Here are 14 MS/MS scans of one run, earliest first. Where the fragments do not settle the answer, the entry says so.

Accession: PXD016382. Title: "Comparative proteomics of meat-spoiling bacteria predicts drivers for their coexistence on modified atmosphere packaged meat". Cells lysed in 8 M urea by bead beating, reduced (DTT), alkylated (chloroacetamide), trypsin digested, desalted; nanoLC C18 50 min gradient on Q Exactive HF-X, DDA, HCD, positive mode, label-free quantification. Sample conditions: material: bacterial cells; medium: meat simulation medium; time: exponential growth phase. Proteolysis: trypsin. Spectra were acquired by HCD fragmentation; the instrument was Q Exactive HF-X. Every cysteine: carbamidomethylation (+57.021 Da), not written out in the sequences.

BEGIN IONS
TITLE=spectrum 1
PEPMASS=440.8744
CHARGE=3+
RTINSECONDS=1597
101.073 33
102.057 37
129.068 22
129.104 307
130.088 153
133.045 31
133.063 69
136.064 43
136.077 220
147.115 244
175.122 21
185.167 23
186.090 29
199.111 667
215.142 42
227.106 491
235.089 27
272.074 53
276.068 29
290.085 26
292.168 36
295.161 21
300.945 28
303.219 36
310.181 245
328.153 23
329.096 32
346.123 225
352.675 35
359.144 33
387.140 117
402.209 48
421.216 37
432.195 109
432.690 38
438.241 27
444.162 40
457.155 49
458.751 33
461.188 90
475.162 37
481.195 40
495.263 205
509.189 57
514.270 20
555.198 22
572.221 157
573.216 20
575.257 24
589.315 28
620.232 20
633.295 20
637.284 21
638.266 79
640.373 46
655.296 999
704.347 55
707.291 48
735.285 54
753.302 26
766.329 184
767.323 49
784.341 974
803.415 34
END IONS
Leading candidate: DCEIVDGNDKR
P(correct): 90%
Other candidates: none found
Intensity explained: 6%
Bonds covered: 7 of 10
Organism: Brochothrix thermosphacta
Interpreted peaks:
102.06 → immonium E
133.05 → immonium C(cam)
175.12 → y1
276.07 → b2
295.16 → y5²⁺
303.22 → y2
352.68 → y6²⁺
402.21 → y7²⁺
458.75 → y8²⁺
514.27 → y9-H2O²⁺
589.32 → y5
704.35 → y6
803.42 → y7

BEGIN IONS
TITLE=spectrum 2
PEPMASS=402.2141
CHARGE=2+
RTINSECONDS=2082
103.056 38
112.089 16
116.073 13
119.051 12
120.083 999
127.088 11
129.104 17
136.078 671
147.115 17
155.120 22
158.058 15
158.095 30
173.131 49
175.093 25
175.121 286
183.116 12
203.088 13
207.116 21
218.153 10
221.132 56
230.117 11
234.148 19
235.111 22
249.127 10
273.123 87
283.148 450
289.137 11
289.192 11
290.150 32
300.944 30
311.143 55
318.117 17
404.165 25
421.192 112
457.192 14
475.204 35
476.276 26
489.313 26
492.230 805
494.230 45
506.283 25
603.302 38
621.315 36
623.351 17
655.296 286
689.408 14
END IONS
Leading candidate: TMHSISK
P(correct): 90%
Other candidates: none found
Intensity explained: 1%
Bonds covered: 3 of 6
Organism: Brochothrix thermosphacta
Interpreted peaks:
129.10 → y1-H2O
147.12 → y1
234.15 → y2
457.19 → b4

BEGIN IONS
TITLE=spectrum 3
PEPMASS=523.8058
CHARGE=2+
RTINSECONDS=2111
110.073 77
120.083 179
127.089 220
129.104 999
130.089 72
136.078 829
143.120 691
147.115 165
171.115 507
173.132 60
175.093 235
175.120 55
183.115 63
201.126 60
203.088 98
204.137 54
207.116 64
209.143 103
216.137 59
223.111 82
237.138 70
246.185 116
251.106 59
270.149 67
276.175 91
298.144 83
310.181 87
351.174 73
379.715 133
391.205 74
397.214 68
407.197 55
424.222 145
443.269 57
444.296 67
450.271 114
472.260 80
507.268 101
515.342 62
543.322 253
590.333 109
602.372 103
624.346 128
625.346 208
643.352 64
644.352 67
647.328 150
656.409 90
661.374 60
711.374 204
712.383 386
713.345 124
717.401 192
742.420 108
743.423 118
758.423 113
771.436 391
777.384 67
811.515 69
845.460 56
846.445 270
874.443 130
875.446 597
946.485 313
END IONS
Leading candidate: FKDLPAEVK
P(correct): 90%
Other candidates: none found
Intensity explained: 24%
Bonds covered: 6 of 8
Organism: Brochothrix thermosphacta
Interpreted peaks:
120.08 → immonium F
129.10 → y1-H2O
130.09 → y1-NH3
147.12 → y1
246.19 → y2
276.18 → b2
391.21 → b3
450.27 → y8²⁺
543.32 → y5
656.41 → y6
771.44 → y7
Further peaks fit a co-eluting peptide: SKQEIGVIGM[+15.9949]GVM[+15.9949]GK (3+, m/z 522.61): y2 204.14, b2 216.14, y3 351.17, y5 507.27, b6 643.35, b7 742.42

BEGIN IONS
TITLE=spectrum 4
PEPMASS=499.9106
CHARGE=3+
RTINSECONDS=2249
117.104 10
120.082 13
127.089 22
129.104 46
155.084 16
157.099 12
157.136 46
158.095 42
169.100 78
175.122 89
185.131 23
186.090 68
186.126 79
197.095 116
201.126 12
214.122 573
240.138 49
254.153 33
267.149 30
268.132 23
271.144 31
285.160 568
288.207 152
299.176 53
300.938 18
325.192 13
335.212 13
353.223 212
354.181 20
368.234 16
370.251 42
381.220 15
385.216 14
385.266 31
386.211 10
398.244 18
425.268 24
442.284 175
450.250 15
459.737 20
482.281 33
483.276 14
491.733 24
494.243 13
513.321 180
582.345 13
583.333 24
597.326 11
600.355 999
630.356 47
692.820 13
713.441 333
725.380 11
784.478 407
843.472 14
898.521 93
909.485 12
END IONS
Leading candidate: INEEKENFGFDR
P(correct): 90%
Other candidates: none found
Intensity explained: 3%
Bonds covered: 3 of 11
Organism: Brochothrix thermosphacta
Interpreted peaks:
120.08 → immonium F
158.10 → y1-NH3
175.12 → y1
494.24 → y4
692.82 → y11²⁺

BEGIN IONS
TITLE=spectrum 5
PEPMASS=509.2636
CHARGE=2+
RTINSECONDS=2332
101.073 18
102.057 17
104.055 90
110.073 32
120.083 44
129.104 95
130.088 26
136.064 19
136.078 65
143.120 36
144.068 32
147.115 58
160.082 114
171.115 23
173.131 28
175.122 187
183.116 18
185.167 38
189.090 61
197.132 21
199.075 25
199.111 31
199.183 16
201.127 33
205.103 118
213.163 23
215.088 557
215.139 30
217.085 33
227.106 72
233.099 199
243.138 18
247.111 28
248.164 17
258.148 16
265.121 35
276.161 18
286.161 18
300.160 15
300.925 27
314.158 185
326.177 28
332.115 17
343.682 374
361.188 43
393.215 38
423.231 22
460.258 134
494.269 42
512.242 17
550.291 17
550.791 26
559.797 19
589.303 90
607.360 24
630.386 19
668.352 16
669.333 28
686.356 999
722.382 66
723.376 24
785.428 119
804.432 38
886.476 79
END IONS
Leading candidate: MTVPEVADR
P(correct): 99%
Other candidates: none found
Intensity explained: 75%
Bonds covered: 7 of 8
Organism: Brochothrix thermosphacta
Interpreted peaks:
102.06 → immonium E
104.06 → immonium M
143.12 → int(VA-CO)
171.12 → int(VA)
173.13 → int(TV-CO)
175.12 → y1
183.12 → int(TV-H2O)
197.13 → int(VP)
199.11 → int(PE-CO)
201.13 → int(TV)
205.10 → a2
215.09 → b2-H2O
227.11 → int(PE)
233.10 → b2
300.16 → int(EVA)
314.16 → b3-H2O
326.18 → int(VPE)
343.68 → y6²⁺
361.19 → y3
393.22 → y7²⁺
460.26 → y4
512.24 → int(PEVAD)
589.30 → y5
668.35 → y6-H2O
669.33 → y6-NH3
686.36 → y6
785.43 → y7
886.48 → y8

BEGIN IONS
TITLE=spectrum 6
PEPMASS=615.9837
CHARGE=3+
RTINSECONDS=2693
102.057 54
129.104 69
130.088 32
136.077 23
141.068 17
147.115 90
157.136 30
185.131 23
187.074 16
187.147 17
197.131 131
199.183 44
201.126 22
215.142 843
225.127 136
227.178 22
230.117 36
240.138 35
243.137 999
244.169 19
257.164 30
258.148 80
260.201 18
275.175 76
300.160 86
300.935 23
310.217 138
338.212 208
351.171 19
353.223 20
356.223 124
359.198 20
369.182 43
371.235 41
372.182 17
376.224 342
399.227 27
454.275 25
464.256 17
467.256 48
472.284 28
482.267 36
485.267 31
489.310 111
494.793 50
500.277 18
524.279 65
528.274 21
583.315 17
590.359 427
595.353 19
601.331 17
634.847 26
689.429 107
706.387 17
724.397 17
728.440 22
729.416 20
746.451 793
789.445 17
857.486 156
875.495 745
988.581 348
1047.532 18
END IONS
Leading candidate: M[+15.9949]SLETPSHENVTIMLK
P(correct): 35%
Other candidates: MSLETPSHENVTIM[+15.9949]LK [20%]
These differ only in where the modification sits.
Interpreted peaks (best match):
130.09 → y1-NH3
147.12 → y1
260.20 → y2
634.85 → y11²⁺

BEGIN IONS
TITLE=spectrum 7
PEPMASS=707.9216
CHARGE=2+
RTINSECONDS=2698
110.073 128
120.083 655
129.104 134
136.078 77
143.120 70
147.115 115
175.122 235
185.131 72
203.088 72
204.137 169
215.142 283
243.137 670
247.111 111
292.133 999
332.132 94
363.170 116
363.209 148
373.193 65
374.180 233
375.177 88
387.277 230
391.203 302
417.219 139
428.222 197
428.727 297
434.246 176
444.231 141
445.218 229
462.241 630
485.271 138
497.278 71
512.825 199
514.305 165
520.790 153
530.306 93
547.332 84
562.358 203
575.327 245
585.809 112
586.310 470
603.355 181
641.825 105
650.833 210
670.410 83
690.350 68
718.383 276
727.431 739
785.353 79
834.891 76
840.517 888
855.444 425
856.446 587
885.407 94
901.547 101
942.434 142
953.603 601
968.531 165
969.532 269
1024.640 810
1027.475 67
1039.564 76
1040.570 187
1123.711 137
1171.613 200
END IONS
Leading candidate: SGFVAIIGRPNVGK
P(correct): 99%
Other candidates: none found
Intensity explained: 51%
Bonds covered: 9 of 13
Interpreted peaks:
120.08 → immonium F
129.10 → y1-H2O
147.12 → y1
185.13 → int(AI)
204.14 → y2
292.13 → b3
363.21 → a4
373.19 → b4-H2O
391.20 → b4
434.25 → a5
444.23 → b5-H2O
462.24 → b5
497.28 → y5-NH3
512.83 → y10²⁺
514.31 → y5
547.33 → a6
562.36 → y11²⁺
575.33 → b6
670.41 → y6
727.43 → y7
840.52 → y8
953.60 → y9
1024.64 → y10
1123.71 → y11
Further peaks fit a co-eluting peptide: IEMALHDTDVLR (2+, m/z 706.87): y1 175.12, b2 243.14, b3 374.18, y3 387.28, b4 445.22, y5 603.36, y6 718.38, y7 855.44, y8 968.53, y9 1039.56

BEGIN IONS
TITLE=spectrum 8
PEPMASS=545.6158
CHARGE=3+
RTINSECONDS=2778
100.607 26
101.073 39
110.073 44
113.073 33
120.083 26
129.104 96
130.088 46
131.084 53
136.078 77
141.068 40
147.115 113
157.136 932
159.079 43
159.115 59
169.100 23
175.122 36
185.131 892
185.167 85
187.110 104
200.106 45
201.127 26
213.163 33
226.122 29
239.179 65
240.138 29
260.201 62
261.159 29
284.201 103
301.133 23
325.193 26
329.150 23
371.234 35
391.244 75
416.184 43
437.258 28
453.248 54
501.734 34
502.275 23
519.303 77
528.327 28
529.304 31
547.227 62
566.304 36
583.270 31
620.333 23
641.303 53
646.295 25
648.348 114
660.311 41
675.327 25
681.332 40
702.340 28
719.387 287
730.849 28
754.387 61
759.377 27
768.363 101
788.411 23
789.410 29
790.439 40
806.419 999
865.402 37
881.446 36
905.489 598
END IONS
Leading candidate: KYDAYILSDEVYR
P(correct): 90%
Other candidates: none found
Intensity explained: 7%
Bonds covered: 7 of 12
Interpreted peaks:
136.08 → immonium Y
175.12 → y1
437.26 → y3
566.30 → y4
641.30 → b5
681.33 → y5
754.39 → b6
768.36 → y6
881.45 → y7
Further peaks fit a co-eluting peptide: ALVSAEQMLK (2+, m/z 545.31): y1 147.12, b2 185.13, y2 260.20, b3 284.20, b4 371.23, y3 391.24, y4 519.30, y5 648.35, y6 719.39, y7 806.42, y8 905.49

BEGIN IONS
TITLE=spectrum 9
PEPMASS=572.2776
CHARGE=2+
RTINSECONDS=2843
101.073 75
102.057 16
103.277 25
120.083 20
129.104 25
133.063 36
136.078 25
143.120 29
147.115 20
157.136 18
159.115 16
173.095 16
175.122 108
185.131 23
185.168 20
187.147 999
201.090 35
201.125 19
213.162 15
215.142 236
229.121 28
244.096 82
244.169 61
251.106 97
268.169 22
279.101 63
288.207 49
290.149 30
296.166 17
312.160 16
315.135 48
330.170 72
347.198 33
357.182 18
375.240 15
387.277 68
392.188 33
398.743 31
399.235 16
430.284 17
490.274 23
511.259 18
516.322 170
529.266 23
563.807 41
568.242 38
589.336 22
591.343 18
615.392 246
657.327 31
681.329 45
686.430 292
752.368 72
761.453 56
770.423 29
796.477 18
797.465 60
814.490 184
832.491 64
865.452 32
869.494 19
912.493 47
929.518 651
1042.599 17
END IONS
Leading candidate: DYLAIYDDR
P(correct): 90%
Other candidates: none found
Intensity explained: 11%
Bonds covered: 6 of 8
Organism: Brochothrix thermosphacta
Interpreted peaks:
136.08 → immonium Y
175.12 → y1
251.11 → a2
279.10 → b2
290.15 → y2
392.19 → b3
568.24 → y4
681.33 → y5
752.37 → y6
865.45 → y7
Further peaks fit a co-eluting peptide: TLDQAVEVLR (2+, m/z 572.33): b2 215.14, y2 288.21, b3 330.17, y3 387.28, y4 516.32, b5 529.27, y5 615.39, y6 686.43, y7 814.49, y8 929.52, y9 1042.60

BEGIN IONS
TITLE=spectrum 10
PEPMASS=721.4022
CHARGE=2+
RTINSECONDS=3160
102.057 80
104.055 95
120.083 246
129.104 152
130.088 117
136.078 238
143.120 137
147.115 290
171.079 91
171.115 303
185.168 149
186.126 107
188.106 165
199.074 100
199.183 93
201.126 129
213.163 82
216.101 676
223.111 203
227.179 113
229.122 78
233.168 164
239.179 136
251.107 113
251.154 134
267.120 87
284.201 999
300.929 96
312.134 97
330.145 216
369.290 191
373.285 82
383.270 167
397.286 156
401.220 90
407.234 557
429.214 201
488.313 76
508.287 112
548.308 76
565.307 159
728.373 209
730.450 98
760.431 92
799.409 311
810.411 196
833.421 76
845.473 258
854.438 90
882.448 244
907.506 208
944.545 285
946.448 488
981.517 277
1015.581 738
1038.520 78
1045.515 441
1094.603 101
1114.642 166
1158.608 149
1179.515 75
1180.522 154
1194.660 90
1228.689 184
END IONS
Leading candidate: IGLLVM[+15.9949]AYGTPYK
P(correct): 99%
Other candidates: none found
Intensity explained: 47%
Bonds covered: 10 of 12
Organism: Brochothrix thermosphacta
Interpreted peaks:
104.06 → immonium M
129.10 → y1-H2O
130.09 → y1-NH3
136.08 → immonium Y
143.12 → a2
147.12 → y1
171.12 → b2
284.20 → b3
369.29 → a4
383.27 → int(GLLV)
397.29 → b4
407.23 → y3
508.29 → y4
565.31 → y5
728.37 → y6
799.41 → y7
882.45 → y8-CH4SO
946.45 → y8
981.52 → y9-CH4SO
1045.52 → y9
1094.60 → y10-CH4SO
1158.61 → y10
Further peaks fit a co-eluting peptide: NTNVAVDEIDLIK (2+, m/z 722.40): b2 216.10, b3 330.15, y3 373.29, b4 429.21, y4 488.31, y6 730.45, y7 845.47, y8 944.55, y9 1015.58, y11 1228.69

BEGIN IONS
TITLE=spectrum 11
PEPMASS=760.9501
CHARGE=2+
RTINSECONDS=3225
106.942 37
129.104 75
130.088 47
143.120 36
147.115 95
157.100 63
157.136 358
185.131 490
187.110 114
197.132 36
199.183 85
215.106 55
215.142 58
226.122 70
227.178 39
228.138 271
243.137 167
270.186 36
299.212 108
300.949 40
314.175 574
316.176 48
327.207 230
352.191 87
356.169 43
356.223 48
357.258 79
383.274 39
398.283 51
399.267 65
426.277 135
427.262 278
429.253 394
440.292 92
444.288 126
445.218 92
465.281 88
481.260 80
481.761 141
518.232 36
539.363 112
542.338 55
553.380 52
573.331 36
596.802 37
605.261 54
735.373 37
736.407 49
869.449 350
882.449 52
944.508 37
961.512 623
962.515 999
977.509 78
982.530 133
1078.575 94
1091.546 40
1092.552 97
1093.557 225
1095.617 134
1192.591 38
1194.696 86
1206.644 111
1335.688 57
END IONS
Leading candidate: GVAVVIIPDDIPANK
P(correct): 99%
Other candidates: none found
Intensity explained: 28%
Bonds covered: 9 of 14
Interpreted peaks:
129.10 → a2
130.09 → y1-NH3
147.12 → y1
157.10 → b2
228.14 → b3
270.19 → int(VAV)
299.21 → a4
327.21 → b4
383.27 → int(AVVI)
398.28 → a5
426.28 → b5
429.25 → y4
539.36 → b6
542.34 → y5
869.45 → y8
982.53 → y9
1095.62 → y10
1194.70 → y11
Further peaks fit a co-eluting peptide: ALELMPQYESPLK (2+, m/z 759.91): b2 185.13, b3 314.18, y3 357.26, b4 427.26, y4 444.29, y5 573.33, y8 961.51, y9 1092.55

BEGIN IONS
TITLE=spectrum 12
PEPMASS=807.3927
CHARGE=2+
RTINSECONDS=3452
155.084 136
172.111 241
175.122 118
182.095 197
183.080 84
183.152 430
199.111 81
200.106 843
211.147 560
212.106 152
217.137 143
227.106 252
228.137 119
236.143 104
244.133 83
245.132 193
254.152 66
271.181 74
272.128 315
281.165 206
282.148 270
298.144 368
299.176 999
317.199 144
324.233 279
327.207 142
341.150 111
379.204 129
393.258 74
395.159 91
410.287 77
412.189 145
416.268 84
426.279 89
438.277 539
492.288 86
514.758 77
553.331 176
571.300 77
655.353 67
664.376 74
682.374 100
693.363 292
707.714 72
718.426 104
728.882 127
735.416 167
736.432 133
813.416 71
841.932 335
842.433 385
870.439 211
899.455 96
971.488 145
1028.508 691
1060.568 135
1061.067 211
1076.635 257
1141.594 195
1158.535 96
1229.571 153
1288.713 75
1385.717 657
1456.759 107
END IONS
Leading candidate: DGVIADYDITAAMMK
P(correct): 60%
Other candidates: none found
Interpreted peaks:
244.13 → a3
272.13 → b3
1158.54 → y10
1229.57 → y11

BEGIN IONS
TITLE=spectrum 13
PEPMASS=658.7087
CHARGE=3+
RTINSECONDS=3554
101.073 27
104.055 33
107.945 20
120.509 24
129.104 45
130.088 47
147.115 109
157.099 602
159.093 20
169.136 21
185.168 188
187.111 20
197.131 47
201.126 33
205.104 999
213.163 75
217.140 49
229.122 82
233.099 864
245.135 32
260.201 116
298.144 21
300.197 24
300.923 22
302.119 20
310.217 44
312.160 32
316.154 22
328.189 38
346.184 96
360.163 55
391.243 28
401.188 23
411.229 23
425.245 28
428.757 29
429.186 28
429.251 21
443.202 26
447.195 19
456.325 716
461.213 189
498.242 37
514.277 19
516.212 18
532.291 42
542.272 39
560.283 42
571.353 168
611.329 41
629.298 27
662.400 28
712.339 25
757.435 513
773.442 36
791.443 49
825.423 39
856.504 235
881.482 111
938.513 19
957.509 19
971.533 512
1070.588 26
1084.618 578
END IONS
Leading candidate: LVSEGIDKDLIESAIMLK
P(correct): 90%
Other candidates: none found
Intensity explained: 13%
Bonds covered: 10 of 17
Interpreted peaks:
104.06 → immonium M
129.10 → y1-H2O
130.09 → y1-NH3
147.12 → y1
185.17 → a2
213.16 → b2
260.20 → y2
300.20 → b3
391.24 → y3
411.23 → b4-H2O
662.40 → y6
773.44 → y14²⁺
791.44 → y7
881.48 → y16²⁺
957.51 → b9
1070.59 → b10

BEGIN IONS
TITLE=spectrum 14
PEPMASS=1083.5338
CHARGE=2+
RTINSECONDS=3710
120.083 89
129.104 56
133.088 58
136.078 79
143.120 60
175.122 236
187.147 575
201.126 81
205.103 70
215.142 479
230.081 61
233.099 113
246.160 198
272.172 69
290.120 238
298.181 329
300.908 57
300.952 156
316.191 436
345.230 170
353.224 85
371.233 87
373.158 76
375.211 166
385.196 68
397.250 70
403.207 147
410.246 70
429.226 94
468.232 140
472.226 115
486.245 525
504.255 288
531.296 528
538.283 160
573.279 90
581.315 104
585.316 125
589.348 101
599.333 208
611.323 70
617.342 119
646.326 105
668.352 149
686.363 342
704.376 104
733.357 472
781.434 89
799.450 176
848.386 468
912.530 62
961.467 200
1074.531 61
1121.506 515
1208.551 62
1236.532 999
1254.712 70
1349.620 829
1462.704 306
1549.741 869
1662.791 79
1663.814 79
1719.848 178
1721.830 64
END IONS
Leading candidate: TITMGISLLDCIDSDGEVAR
P(correct): 90%
Other candidates: none found
Intensity explained: 80%
Bonds covered: 17 of 19
Organism: Brochothrix thermosphacta
Interpreted peaks:
175.12 → y1
187.15 → a2
201.13 → int(IS)
205.10 → int(TM-CO)
215.14 → b2
233.10 → int(TM)
246.16 → y2
290.12 → int(TMG)
298.18 → b3-H2O
316.19 → b3
345.23 → y3
371.23 → int(GISL)
403.21 → int(ITMG)
429.23 → b4-H2O
486.25 → b5-H2O
504.26 → b5
531.30 → y5
589.35 → a6
599.33 → b6-H2O
617.34 → b6
646.33 → y6
686.36 → b7-H2O
704.38 → b7
733.36 → y7
799.45 → b8-H2O
848.39 → y8
912.53 → b9-H2O
961.47 → y9
1074.53 → precursor-H2O²⁺
1121.51 → y10
1236.53 → y11
1349.62 → y12
1462.70 → y13
1549.74 → y14
1719.85 → y16